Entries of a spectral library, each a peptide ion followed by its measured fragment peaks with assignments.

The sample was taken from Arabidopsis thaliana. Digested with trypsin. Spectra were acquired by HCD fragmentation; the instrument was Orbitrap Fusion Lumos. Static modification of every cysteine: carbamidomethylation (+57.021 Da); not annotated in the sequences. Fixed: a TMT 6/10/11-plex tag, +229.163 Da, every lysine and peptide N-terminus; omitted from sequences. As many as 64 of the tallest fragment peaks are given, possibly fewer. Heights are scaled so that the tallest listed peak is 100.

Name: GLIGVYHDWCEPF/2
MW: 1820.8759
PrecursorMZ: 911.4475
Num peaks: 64
110.071 19 Imm-H
116.104 6
120.081 7 Imm-F
134.653 6
136.076 23 Imm-Y
148.569 7
148.610 8
148.619 8
148.627 13
148.636 17
148.645 51
148.654 28
148.663 20
148.671 9
148.680 6
148.713 6
159.092 13 Imm-W
165.677 5
166.087 9 y1+
175.119 7
178.305 21
178.315 42
199.107 7
230.170 49 whole tag
253.094 12 int(HD)
263.140 19 y2+
270.182 7 int(IGV)
281.095 7
327.467 7
332.844 7
343.107 9
354.848 7
376.276 24
388.891 7
392.031 7
396.748 7
400.276 12 b2+
406.243 7
414.384 7
416.159 9 int(YHD)
442.177 10
447.312 7
485.292 11 b7++
491.215 7
513.361 8 b3+
542.805 100 b8++
570.383 48 b4+
605.826 8
612.841 10
621.847 23
635.843 12 b9++
641.457 18 a5+
669.452 68 b5+
672.301 8
683.400 7
715.859 12 b10++
778.440 7
791.475 8
798.496 13
804.522 12 a6+
832.515 68 b6+
1084.602 27 b8+
1093.199 9
1663.916 11
Probability correct: 99%